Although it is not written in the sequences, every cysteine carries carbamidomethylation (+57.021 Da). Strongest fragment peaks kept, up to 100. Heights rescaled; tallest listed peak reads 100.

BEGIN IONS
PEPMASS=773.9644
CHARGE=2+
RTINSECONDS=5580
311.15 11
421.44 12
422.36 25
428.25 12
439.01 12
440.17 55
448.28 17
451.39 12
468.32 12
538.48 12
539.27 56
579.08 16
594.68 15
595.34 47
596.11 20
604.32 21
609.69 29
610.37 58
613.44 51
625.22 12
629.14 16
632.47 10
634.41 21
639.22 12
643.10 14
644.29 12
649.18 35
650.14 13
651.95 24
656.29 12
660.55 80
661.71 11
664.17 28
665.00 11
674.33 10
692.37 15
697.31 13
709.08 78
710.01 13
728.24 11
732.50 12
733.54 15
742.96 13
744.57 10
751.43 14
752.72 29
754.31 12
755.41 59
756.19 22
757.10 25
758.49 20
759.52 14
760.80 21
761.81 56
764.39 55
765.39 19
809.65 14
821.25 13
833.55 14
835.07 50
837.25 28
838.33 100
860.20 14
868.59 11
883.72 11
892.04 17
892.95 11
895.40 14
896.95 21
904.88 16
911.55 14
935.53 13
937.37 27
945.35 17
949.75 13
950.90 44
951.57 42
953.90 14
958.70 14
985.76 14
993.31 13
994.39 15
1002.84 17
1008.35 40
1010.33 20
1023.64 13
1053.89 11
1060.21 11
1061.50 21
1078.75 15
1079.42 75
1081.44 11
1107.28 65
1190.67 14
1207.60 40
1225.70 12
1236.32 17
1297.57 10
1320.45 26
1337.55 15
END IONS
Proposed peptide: LLLQQLEVAVETGK[+6.0201]
Posterior probability: 99%
Molecular formula: C63[13C]6H121N17O22
Precursor mass error: +4.5 ppm
Bonds covered: 11 of 13
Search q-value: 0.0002
From protein: N-alpha-acetyltransferase 25, NatB auxiliary subunit (Naa25, Q8BWZ3)
Taxon: Mus musculus
Precursor neutral mass: 1545.914 Da
Marked peaks: 311.15 [y3], 440.17 [y4], 539.27 [y5], 610.37 [y6], 709.08 [y7], 838.33 [y8], 951.57 [y9], 1079.42 [y10], 1207.60 [y11], 604.32 [y11++], 660.55 [y12++], 468.32 [b4], 937.37 [b8], 1008.35 [b9], 1107.28 [b10], 1337.55 [b12], 579.08 [b5-NH3], 692.37 [b6-NH3 or y7-NH3], 821.25 [b7-NH3 or y8-NH3], 710.01 [y7 M+1]

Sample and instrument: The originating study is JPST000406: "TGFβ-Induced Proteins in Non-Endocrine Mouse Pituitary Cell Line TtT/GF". The sample was prepared from Mus musculus. Recorded for this sample: strain: TtT/GF; material: cultured cells; silac mix: vehicle (light) and SB431542 TGFβ receptor I inhibitor (heavy); fraction: fraction 4. Digestion enzyme: trypsin. Acquisition was done on LTQ Orbitrap. MS2 resolution: low (0.5 m/z tolerance).